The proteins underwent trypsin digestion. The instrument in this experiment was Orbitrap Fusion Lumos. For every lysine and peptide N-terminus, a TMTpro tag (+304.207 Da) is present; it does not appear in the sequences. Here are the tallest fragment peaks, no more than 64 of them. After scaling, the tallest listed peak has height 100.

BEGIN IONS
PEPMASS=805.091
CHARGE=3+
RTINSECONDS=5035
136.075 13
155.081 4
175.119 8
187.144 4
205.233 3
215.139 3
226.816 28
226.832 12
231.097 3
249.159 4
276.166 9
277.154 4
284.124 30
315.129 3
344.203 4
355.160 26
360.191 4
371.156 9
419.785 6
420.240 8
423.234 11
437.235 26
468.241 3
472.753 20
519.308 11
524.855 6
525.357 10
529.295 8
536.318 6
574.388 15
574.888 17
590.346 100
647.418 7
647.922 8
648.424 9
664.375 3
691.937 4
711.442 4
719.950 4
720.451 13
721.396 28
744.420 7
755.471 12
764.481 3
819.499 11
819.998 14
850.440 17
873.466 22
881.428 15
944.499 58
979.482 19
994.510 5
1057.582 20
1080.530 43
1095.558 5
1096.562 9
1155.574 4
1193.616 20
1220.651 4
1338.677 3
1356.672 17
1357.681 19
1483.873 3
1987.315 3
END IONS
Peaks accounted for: 175.119 y1 +R; 276.166 y2 +T; 423.234 y3 +F; 536.318 y4 +L; 664.375 y5 +Q; 721.396 y6 +G; 850.440 y7 +E; 979.482 y8 +E; 1080.530 y9 +T; 1193.616 y10 +I; 1356.672 y11 +Y; 420.240 b1 +D; 519.308 b2 +V; 590.346 b3 +A; 744.420 b5 +PG; 873.466 b6 +E; 944.499 b7 +A; 1057.582 b8 +I; 1220.651 b9 +Y; 1338.677 y11-H2O; 155.081 internal-PG; 187.144 internal-IT-CO; 215.139 internal-IT; 231.097 internal-TE; 249.159 internal-IY-CO; 277.154 internal-IY; 284.124 internal-PGE; 315.129 internal-EGQ; 355.160 internal-APGE; 468.241 internal-PGEAI; 136.075 imm(Y); 1357.681 y11 M+1
Ranked matches:
1. DVAPGEAIYITEEGQLFTR - 0.99
Modifications: only the fixed ones; Chemical formula: C102[13C]7H170N24[15N]2O35; Calculated mass: 2412.2497 Da; Explained intensity: 64%; Bonds covered: 17 of 18; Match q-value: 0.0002; Neutral mass: 2412.251 Da; Order not fixed by the main ion series: P4-G5